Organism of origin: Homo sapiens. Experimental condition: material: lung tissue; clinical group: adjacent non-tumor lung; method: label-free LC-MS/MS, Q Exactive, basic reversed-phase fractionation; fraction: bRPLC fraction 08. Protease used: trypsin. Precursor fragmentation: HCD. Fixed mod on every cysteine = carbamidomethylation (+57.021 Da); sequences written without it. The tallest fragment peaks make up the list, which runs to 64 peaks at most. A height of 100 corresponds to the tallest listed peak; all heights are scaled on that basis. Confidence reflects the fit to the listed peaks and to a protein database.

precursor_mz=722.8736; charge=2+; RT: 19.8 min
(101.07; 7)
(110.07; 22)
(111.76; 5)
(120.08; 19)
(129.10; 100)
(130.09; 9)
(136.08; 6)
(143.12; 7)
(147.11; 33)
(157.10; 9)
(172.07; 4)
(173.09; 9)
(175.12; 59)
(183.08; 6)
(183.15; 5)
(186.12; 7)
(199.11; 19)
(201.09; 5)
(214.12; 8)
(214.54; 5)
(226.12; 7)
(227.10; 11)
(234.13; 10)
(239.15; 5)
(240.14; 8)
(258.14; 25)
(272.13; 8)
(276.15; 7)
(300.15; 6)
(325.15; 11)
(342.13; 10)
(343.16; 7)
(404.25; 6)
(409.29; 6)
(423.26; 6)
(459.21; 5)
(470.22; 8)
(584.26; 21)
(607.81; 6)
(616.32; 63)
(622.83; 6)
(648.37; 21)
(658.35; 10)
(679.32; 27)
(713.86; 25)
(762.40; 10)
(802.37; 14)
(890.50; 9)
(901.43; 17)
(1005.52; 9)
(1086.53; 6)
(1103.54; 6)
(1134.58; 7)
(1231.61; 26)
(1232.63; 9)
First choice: (carb)-GIPEDKNPFKEK
Conf.: 99%
Alternative assignments: n/a
Chemical formula: C64H101N17O21; Monoisotopic mass: 1443.7358 Da; Precursor mass error: -2.2 ppm; Order not shown by the fragments: G1-I2, E4-D5, K6-N7, P8-F9
Annotated peaks:
  120.08 immonium F
  129.10 y1-18
  130.09 y1-17
  147.11 y1
  186.12 a2
  214.12 b2
  258.14 y2-18
  276.15 y2
  342.13 int. PED
  404.25 y3
  470.22 int. PEDK
  584.26 int. PEDKN
  607.81 y10-17^2+
  616.32 y10^2+
  648.37 y5
  890.50 y7
  1134.58 y9